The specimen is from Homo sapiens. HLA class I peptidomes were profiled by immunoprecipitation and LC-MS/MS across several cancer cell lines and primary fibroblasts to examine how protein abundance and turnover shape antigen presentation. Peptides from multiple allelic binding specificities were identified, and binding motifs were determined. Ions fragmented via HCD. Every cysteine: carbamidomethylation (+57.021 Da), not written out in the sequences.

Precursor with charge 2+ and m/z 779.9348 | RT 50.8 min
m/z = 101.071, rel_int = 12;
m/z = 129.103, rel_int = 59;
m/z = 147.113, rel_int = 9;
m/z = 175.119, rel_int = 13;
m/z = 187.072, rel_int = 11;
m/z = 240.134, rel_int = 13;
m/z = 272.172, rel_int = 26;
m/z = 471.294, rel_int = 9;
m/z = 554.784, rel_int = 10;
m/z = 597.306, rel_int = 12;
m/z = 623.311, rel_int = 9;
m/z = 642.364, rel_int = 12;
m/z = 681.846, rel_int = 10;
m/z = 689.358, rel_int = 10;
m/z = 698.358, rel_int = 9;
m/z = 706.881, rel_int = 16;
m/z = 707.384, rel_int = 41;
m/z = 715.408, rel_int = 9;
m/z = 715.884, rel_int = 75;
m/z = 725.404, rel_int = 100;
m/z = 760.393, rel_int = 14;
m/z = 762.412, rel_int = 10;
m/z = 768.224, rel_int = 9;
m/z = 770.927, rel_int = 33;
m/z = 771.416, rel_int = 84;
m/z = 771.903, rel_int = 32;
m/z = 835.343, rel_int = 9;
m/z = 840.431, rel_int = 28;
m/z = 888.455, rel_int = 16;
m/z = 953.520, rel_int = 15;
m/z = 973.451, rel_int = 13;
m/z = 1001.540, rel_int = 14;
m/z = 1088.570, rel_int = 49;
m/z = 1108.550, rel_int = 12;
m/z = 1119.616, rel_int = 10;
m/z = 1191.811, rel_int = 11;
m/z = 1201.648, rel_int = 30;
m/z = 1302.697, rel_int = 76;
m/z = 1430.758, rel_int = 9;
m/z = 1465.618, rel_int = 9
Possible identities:
#1 KQTLSLQAQREEK (almost certain)
Modified residues: none | Calculated monoisotopic mass: 1557.8475 Da | Intensity explained: 58% | Measured neutral mass: 1557.855 Da | Order not shown by the fragments: Q9-E11
Matched peaks: imm Q = 101.071; y1-18 = 129.103; y1 = 147.113; b2-17 = 240.134; b4 = 471.294; b11^2+ = 642.364; y5 = 689.358; b12-17^2+ = 698.358; b12^2+ = 706.881; y12^2+ = 715.884; y6 = 760.393; precursor-18^2+ = 770.927; precursor-17^2+ = 771.416; y7 = 888.455; y8 = 1001.540; y9 = 1088.570; y10 = 1201.648; y11 = 1302.697; y12 = 1430.758